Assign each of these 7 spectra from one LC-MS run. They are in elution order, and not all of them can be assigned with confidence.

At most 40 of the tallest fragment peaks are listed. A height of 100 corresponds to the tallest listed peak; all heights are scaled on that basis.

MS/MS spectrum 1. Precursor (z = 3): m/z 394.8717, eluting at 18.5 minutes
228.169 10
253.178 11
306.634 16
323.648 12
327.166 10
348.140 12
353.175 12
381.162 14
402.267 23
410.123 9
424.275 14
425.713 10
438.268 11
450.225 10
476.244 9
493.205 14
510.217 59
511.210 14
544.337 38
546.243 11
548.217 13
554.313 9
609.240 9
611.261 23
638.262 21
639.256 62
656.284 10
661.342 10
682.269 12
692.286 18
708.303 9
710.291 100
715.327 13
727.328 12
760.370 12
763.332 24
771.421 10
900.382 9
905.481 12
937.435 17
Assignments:
402.267: y4
544.337: y6 +AA
228.169: b2 +VK
510.217: b4 +EE[+23.9581]
639.256: b5 +E
710.291: b6 +A
937.435: y9-18
692.286: b6-18
763.332: b7-18
611.261: a5
Best candidate: VKEEEAALAAK and an aluminium ion in place of three protons (+23.958 Da), position not fixed by the fragments
Estimated confidence: 0.85
Not ruled out: -

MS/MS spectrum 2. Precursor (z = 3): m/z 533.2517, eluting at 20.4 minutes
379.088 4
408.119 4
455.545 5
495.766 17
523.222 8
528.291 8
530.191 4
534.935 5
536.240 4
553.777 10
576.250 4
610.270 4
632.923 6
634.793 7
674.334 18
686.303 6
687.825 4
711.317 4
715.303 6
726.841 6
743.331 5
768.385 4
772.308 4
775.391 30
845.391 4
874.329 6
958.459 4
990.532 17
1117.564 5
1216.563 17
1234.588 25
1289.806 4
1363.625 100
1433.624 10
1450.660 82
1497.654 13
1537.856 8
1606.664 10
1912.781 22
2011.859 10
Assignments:
674.334: y6
775.391: y7 +T
990.532: y9 +SK
495.766: y9^2+
1234.588: y11 +EN[+0.9840]
1363.625: y12 +E
1450.660: y13 +S
1216.563: y11-18
1433.624: b13-18
Best candidate: FSEEN[+0.9840]SKTDQNLGK
Estimated confidence: 0.55
Not ruled out: FSEENSKTDQNLGK with an M+1 precursor (prob. 0.20)
Deamidation and a 13C precursor both add about 1 Da.

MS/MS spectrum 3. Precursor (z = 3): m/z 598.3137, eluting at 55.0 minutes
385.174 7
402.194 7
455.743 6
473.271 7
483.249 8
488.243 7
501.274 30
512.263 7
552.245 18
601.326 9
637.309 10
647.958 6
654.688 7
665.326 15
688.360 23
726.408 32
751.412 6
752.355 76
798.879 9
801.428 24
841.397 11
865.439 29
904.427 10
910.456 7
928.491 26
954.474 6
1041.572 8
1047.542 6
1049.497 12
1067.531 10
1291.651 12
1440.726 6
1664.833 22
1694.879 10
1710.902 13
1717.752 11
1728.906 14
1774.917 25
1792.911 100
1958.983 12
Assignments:
552.245: y4
665.326: y5 +I
752.355: y6 +S
865.439: y7 +I
1067.531: y8 +W[+15.9949]
1664.833: y14
402.194: b4
501.274: b5 +V
726.408: b7 +PK
928.491: b8 +W[+15.9949]
1041.572: b9 +I
488.243: y4-64
601.326: y5-64
688.360: y6-64
1049.497: y8-18
385.174: b4-17
483.249: b5-18
455.743: b8-18^2+
473.271: a5
Best candidate: KGTDVPKW[+15.9949]ISIM[+15.9949]TER
Estimated confidence: 0.90
Not ruled out: -

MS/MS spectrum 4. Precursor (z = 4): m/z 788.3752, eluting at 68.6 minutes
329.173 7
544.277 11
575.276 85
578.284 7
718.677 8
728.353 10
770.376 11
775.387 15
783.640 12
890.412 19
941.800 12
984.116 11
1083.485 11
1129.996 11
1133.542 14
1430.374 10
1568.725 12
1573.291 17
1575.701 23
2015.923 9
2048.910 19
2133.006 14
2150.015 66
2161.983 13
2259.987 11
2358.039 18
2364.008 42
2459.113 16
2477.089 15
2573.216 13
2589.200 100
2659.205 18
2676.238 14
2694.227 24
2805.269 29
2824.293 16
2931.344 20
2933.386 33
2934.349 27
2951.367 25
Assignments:
575.276: y5
775.387: y7 +TV
890.412: y8 +D
2694.227: y23
984.116: y25^3+ +QQ
544.277: b5
770.376: b13^2+
2477.089: b21
2589.200: y22-18
2676.238: y23-18
2805.269: y24-17
2358.039: b20-18
2459.113: b21-18
Best candidate: SLQQSW[+15.9949]ELLATHENHLNQDDTVPESSR
Estimated confidence: 0.30
Not ruled out: -

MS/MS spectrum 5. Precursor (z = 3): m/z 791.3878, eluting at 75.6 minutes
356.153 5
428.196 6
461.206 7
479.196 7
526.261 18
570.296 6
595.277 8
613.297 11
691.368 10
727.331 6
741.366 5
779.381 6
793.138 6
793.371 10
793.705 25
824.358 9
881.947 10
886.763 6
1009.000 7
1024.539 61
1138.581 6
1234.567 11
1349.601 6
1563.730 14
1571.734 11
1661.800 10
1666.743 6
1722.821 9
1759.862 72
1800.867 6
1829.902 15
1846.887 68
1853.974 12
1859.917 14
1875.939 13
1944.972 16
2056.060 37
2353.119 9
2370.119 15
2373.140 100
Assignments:
1024.539: y10
1138.581: y11 +N
1759.862: y16
1846.887: y17 +S
1009.000: y19^2+ +AV
356.153: b5
526.261: b7 +AV
613.297: b8 +S
1234.567: b13
595.277: b8-18
Best candidate: GGPGSAVSP[+15.9949]YPTFNPSSDVAALHK
Estimated confidence: 0.20
Not ruled out: GGPGSAVSPYP[+15.9949]TFNPSSDVAALHK (prob. 0.20)
The peaks do not settle the modification site.

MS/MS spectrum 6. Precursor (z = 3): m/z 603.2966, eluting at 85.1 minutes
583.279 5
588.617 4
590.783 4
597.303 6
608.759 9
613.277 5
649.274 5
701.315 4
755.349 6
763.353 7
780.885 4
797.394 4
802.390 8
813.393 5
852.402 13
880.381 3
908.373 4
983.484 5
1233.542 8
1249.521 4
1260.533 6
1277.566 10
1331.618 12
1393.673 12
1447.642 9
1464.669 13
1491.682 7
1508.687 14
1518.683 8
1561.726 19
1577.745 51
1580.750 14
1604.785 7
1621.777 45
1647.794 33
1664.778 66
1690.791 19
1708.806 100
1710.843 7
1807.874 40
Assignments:
590.783: y10^2+
1393.673: y12 +VN
1508.687: y13 +D
1621.777: y14 +L
1708.806: y15 +S
983.484: b9
1277.566: y11-17
1491.682: y13-17
802.390: y14-18^2+
1690.791: y15-18
597.303: precursor-18^3+
1807.874: precursor
Best candidate: VSLDVNHFAPDELTVK, carrying an aluminium ion in place of three protons (+23.958 Da) at an undetermined site
Estimated confidence: 0.25
Not ruled out: -

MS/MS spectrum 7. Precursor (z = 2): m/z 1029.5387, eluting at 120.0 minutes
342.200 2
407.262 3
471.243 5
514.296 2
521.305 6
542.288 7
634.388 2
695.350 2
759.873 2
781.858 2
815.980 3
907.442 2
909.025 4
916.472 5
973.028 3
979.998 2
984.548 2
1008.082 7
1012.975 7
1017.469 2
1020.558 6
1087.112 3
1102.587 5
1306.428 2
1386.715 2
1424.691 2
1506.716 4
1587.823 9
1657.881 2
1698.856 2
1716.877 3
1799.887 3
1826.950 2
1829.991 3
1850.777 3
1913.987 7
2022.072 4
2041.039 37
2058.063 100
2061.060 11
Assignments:
407.262: y3 +FLK
521.305: y4 +N
634.388: y5 +I
1587.823: y14
1716.877: y15 +E
979.998: y17^2+ +EL
342.200: b3 +VEL
471.243: b4 +E
542.288: b5 +A
1424.691: b13
1698.856: y15-18
2058.063: precursor
Best candidate: VELEAKVDSLND[-18.0106]EINFLK
Estimated confidence: 0.10
Not ruled out: VELEAKVD[-18.0106]SLNDEINFLK (prob. 0.10); VELEAKVDS[-18.0106]LNDEINFLK (prob. 0.10); VELEAKVDSLNDE[-18.0106]INFLK (prob. 0.05)
The peaks do not settle the modification site.

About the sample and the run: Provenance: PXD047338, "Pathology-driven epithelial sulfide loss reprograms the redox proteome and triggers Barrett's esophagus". The sample was prepared from Homo sapiens. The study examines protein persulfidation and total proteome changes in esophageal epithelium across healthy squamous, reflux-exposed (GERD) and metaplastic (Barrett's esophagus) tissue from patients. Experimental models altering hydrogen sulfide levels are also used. Sample details: material: esophageal biopsy. Protease: trypsin. For these measurements the instrument was timsTOF Pro 2.